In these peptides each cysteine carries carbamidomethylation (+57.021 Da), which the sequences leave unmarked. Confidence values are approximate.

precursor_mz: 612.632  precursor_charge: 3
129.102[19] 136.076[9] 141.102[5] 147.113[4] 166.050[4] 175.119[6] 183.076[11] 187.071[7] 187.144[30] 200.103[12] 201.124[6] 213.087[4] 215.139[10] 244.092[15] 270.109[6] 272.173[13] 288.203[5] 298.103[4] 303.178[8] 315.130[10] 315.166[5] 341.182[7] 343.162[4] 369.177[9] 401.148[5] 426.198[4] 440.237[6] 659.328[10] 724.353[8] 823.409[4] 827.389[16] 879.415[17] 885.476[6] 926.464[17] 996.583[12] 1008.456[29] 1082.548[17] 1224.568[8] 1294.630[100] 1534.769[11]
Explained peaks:
175.12  y1 +R
303.18  y3 +GA
440.24  y4 +H
827.39  y7 +NCI
926.46  y8 +V
1082.55  y10 +GV
1294.63  y12 +PD
200.10  b2 +AQ
315.13  b3 +D
183.08  b2-NH3
298.10  b3-NH3
187.07  DA internal
213.09  PD internal
244.09  QD internal
270.11  PDG internal
343.16  DAGV internal
369.18  GVPD internal
Interpretation: AQDAGVPDGVVNCIHGAR - confident
Mods: only the fixed ones
Molecular formula: C75H122N26O26S
Theoretical neutral mass: 1834.8744 Da
Intensity explained: 52%
Cleavages seen: 9 of 17
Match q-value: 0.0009
Species: Nematostella vectensis
Observed mass: 1834.874 Da
Specificity: one end was not made by the enzyme
Residues whose order the peaks leave open: A1-Q2, A4-V6, P7-D8, G9-V10, N12-I14, G16-A17

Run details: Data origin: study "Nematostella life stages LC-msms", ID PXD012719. Material from Nematostella vectensis was analysed. Enzymatic digestion was performed using trypsin. The mass spectrometer used for acquisition was Q Exactive. Processing: isotope clusters collapsed and converted to charge 1; other peaks left as measured.